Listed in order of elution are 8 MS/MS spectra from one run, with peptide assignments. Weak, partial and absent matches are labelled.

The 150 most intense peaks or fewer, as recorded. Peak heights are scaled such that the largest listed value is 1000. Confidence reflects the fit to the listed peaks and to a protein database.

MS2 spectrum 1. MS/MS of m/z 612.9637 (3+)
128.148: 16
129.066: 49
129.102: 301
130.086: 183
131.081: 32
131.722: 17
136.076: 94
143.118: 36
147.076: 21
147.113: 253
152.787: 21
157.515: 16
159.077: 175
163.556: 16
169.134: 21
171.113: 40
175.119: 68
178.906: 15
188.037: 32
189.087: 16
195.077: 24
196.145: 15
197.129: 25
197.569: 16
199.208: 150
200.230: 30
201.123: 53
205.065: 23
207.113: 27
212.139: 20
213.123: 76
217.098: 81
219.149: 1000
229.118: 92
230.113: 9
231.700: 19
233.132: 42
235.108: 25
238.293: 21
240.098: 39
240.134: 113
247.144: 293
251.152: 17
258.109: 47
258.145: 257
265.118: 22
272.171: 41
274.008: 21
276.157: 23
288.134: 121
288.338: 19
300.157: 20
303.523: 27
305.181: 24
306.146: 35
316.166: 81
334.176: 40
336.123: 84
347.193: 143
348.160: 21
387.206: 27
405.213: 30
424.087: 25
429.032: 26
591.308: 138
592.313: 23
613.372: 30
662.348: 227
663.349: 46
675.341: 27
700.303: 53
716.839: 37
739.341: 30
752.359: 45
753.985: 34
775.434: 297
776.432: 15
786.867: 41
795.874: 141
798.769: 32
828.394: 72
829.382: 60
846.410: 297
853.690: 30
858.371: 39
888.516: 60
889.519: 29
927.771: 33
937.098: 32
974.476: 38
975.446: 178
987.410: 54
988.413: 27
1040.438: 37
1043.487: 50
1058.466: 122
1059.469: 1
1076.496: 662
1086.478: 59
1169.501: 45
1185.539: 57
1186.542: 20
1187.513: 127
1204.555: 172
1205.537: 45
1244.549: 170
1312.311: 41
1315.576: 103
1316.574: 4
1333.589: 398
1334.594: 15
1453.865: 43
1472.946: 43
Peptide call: VFSAVEQTEGNRGN(+0.98)AEK (95%)
Mods: deamidation on N14
Calculated mass: 1835.8650 Da
Assigned peaks:
129.10: y1-H2O
130.09: y1-NH3
131.08: internal SA-CO
143.12: internal AV-CO
147.11: y1
159.08: internal SA
171.11: internal AV
201.12: internal VE-CO
207.11: internal FS-CO
217.10: internal FS-H2O
219.15: a2
229.12: internal VE
230.11: internal QT
235.11: internal FS
240.10: internal EQ-H2O
247.14: b2
258.11: internal EQ
258.15: y2-H2O
276.16: y2
288.13: internal FSA-H2O
300.16: internal AVE
306.15: internal FSA
316.17: b3-H2O
334.18: b3
347.19: y3
387.21: b4-H2O
405.21: b4
675.34: y6
716.84: y13(2+)
752.36: y14(2+)
786.87: y15-H2O(2+)
795.87: y15(2+)
828.39: y8-H2O
829.38: y8-NH3
846.41: y8
975.45: y9
1076.50: y10
1187.51: y11-NH3
1204.56: y11
1315.58: y12-H2O
1316.57: y12-H2O iso1
1333.59: y12
1334.59: y12 iso1

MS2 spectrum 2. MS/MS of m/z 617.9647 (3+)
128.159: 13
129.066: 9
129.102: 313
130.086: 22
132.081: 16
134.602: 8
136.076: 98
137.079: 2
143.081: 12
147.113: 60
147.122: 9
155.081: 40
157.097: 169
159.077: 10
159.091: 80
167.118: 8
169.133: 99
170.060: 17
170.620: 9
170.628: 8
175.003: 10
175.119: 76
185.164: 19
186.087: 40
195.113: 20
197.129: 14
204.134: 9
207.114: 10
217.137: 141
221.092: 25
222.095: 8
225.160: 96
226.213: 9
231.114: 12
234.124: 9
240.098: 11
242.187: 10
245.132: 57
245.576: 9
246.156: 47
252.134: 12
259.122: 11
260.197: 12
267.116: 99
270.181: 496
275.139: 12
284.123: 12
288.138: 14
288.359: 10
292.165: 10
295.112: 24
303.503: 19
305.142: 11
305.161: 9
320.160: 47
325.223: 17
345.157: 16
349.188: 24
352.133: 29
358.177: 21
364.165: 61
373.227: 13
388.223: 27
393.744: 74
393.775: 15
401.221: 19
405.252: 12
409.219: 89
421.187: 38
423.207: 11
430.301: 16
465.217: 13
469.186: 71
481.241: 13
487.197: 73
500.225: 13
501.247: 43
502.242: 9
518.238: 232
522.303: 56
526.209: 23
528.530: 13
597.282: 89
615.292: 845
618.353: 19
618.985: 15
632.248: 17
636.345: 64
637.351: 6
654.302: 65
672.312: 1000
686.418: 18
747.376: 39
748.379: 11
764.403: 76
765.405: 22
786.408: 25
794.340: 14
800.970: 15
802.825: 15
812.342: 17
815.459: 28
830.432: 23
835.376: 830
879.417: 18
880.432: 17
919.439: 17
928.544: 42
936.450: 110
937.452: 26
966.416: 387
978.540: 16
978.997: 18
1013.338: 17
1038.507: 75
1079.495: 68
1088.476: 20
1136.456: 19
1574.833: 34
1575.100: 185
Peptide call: WGTGVGQQTGDQNLYAR at M+1 (90%)
Mods: none
Calculated mass: 1849.8707 Da
Assigned peaks:
136.08: immonium Y
137.08: immonium Y iso1
159.09: immonium W
175.12: y1
246.16: y2
345.16: b3
409.22: y3
501.25: b5
522.30: y4
636.35: y5
637.35: y5 iso1
747.38: y6-NH3
748.38: y6-NH3 iso1
764.40: y6
765.41: y6 iso1
936.45: y8
937.45: y8 iso1

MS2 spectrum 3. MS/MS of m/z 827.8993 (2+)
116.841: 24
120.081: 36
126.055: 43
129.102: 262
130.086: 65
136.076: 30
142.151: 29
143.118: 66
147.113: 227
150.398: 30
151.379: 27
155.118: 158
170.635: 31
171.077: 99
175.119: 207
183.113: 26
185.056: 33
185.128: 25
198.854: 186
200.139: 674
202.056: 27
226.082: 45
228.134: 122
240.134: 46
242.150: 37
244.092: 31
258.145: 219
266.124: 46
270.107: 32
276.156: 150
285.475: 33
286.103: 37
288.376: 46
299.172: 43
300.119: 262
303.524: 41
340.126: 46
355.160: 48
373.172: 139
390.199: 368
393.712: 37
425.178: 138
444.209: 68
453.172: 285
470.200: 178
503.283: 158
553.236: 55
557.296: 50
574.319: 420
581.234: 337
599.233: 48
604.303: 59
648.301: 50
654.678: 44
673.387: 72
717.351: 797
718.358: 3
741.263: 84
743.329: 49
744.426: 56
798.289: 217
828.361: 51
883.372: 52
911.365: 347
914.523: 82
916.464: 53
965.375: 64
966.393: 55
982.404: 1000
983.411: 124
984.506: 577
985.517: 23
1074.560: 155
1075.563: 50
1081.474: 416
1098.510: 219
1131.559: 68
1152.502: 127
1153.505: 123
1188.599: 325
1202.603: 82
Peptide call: (+43.01)-ASNHQC(+57.02)GLAVALNEK (85%)
Mods: carbamylation on the N-terminus and carbamidomethylation on C6
Calculated mass: 1653.7893 Da
Assigned peaks:
129.10: y1-H2O
130.09: y1-NH3
147.11: y1
185.13: internal LA
200.14: internal LN-CO
226.08: internal NE-H2O
228.13: internal LN
242.15: internal GLA
244.09: internal NE
258.15: y2-H2O
266.12: internal HQ
276.16: y2
299.17: internal ALN
373.17: y3-NH3
390.20: y3
453.17: b4
503.28: y4
557.30: y5-NH3
574.32: y5
581.23: b5
673.39: y6
741.26: b6
744.43: y7
798.29: b7
883.37: a8
911.37: b8
914.52: y9
965.38: b9-NH3
982.40: b9
983.41: b9 iso1
1074.56: y10
1075.56: y10 iso1
1081.47: b10
1152.50: b11
1153.51: b11 iso1
1202.60: y11

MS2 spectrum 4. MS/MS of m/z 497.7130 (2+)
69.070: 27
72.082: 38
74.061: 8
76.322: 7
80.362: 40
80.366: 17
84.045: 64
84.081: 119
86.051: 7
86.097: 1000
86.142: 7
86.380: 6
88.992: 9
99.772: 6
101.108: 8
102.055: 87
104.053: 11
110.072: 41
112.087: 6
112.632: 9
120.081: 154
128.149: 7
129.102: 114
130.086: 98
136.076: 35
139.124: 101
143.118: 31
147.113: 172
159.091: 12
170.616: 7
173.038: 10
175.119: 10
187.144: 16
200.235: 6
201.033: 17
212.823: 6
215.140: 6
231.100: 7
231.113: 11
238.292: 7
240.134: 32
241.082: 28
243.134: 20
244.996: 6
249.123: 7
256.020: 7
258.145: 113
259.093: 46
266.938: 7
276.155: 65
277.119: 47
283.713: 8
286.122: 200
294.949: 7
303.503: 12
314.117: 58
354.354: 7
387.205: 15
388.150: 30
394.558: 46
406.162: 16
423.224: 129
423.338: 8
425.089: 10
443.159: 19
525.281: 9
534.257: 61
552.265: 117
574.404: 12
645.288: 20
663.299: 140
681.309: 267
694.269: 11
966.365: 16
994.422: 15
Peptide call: C(+39.99)GIEEFEK (75%)
Assigned peaks:
84.05: immonium E-H2O
84.08: immonium K-NH3
86.10: immonium L/I
101.11: immonium K
102.06: immonium E
120.08: immonium F
129.10: y1-H2O
130.09: y1-NH3
147.11: y1
173.04: a2
201.03: b2
215.14: internal IE-CO
231.10: internal EE-CO
241.08: internal EE-H2O
243.13: internal IE
249.12: internal EF-CO
258.15: y2-H2O
259.09: internal EE
276.16: y2
277.12: internal EF
286.12: a3
314.12: b3
388.15: internal EEF-H2O
406.16: internal EEF
423.22: y3
443.16: b4
534.26: y4-H2O
552.27: y4
663.30: y5-H2O
681.31: y5
994.42: precursor

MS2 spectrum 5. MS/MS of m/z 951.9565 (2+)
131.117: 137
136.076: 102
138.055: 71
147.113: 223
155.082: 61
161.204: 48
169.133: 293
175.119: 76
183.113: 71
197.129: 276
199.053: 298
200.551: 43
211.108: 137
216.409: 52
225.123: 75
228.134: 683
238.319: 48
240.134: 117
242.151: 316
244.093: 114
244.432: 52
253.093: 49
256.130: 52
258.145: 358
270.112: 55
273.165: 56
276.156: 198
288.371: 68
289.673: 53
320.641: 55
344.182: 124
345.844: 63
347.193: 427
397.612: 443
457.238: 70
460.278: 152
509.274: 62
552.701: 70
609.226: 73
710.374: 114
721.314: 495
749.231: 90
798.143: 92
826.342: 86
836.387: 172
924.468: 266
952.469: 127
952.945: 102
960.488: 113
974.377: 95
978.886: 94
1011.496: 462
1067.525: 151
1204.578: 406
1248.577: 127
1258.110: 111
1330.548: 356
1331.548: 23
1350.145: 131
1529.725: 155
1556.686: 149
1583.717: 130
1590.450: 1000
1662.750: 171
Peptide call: LQNEVDHLEDDLLAEK with a sodium ion in place of a proton (+21.982 Da) (unlocalised) (90%)
Assigned peaks:
147.11: y1
225.12: b2-NH3
242.15: b2
258.15: y2-H2O
276.16: y2
347.19: y3
460.28: y4
710.37: y6
836.39: b7
1067.53: y9
1204.58: y10
1330.55: b11
1331.55: b11 iso1
1529.73: y13-H2O

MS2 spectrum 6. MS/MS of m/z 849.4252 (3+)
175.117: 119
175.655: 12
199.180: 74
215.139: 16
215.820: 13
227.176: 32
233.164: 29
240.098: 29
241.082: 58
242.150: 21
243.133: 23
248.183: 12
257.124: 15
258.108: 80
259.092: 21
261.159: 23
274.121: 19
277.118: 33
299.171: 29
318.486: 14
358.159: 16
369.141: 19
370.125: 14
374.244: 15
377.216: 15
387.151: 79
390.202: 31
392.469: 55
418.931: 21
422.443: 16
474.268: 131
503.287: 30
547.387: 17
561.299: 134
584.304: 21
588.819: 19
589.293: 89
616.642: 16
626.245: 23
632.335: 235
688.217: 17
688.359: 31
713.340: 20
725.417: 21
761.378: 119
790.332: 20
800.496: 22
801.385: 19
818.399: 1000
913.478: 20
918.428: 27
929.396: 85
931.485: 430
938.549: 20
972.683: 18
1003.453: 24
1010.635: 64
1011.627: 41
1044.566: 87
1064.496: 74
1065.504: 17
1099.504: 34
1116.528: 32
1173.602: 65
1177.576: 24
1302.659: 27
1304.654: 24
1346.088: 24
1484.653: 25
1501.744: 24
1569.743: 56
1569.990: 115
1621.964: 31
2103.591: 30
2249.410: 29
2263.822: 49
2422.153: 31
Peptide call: IEDGNNFGVGIQEEILGEASGIER (90%)
Mods: none
Calculated mass: 2545.2296 Da
Assigned peaks:
175.12: y1
199.18: internal IL-CO
215.14: a2
227.18: internal IL
240.10: internal QE-H2O
241.08: internal EE-H2O
242.15: internal IQ
243.13: b2
258.11: internal QE
259.09: internal EE
299.17: internal GIQ
358.16: b3
369.14: internal QEE-H2O
387.15: internal QEE
474.27: y4
561.30: y5
626.25: b6-NH3
632.34: y6
761.38: y7
790.33: b7
818.40: y8
913.48: y9-H2O
929.40: b9-NH3
931.49: y9
1003.45: b10
1044.57: y10
1099.50: b11-NH3
1116.53: b11
1173.60: y11
1302.66: y12
1484.65: b14-H2O

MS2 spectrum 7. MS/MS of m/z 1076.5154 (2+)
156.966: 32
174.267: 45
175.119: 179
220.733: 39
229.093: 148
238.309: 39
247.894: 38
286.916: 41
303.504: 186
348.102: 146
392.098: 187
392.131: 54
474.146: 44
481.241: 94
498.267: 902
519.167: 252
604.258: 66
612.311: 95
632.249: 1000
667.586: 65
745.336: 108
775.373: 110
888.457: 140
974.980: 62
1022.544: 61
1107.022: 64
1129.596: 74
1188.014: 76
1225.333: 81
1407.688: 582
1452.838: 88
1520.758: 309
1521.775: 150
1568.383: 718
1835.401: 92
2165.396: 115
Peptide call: C(+39.99)FGGNIIYDQLLYNPPER (70%)
Assigned peaks:
175.12: y1
229.09: internal GGN
348.10: b3
481.24: y4-NH3
498.27: y4
519.17: b5
604.26: a6
612.31: y5
632.25: b6
745.34: b7
775.37: y6
888.46: y7
1129.60: y9
1407.69: y11

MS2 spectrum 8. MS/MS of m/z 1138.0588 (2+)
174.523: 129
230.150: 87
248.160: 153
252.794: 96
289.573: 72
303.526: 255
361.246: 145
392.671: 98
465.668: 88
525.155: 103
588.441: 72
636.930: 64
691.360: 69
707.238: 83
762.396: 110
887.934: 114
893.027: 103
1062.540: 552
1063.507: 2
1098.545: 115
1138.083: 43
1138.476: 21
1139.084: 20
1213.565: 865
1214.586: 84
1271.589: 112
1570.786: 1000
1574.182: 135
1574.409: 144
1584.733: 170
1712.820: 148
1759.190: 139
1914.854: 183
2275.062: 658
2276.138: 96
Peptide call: EVVDRLEEQDGATAAQSDLTK (90%)
Mods: none
Calculated mass: 2274.0975 Da
Assigned peaks:
230.15: y2-H2O
248.16: y2
361.25: y3
691.36: y6
762.40: y7
1062.54: y11
1098.55: b9
1213.57: b10
1584.73: b15
1712.82: b16
1914.85: b18

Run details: Species sampled: Schistosoma mansoni. Adult worms perfused from mice at 45 days, fixed in RNAlater, microdissected; sonicated, RapiGest denaturation, reduction/alkylation, trypsin digestion; nano-LC-MS/MS DDA on Q Exactive HF, Orbitrap Fusion (CID/HCD) or Q Exactive (geLC). Experimental condition: material: esophageal fragment; time: adult, 45 days after mouse infection. For digestion, trypsin was used.